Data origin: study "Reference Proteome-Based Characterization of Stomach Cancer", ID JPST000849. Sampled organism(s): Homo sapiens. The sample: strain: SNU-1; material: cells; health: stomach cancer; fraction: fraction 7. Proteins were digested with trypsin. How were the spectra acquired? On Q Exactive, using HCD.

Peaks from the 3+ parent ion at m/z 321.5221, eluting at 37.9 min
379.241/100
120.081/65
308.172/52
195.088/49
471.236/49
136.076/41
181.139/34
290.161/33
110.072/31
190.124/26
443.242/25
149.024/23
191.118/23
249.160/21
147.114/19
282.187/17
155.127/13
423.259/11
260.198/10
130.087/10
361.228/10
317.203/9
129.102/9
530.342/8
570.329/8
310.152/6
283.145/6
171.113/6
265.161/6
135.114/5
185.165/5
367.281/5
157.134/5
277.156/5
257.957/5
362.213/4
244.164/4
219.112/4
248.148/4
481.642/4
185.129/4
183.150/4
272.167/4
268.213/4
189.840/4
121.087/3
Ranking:
1. HGLYLPTR[+6.0201] | very high
Calculated monoisotopic mass: 961.5441 Da | Precursor error: +0.4 ppm | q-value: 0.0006 | Protein: Fatty acid synthase (FASN, P49327) | Taxon: Homo sapiens | Residues whose order the peaks leave open: H1-G2
Labelled peaks: 110.072 imm H, 136.076 imm Y, 171.113 int(GL), 181.139 y1+, 190.124 y3++, 195.088 b2+, 249.160 int(LY-CO), 265.161 y2-NH3+, 277.156 int(LY), 282.187 y2+, 290.161 b3-H2O+, 308.172 b3+, 361.228 y3-H2O+, 362.213 y3-NH3+, 379.241 y3+, 443.242 a4+, 471.236 b4+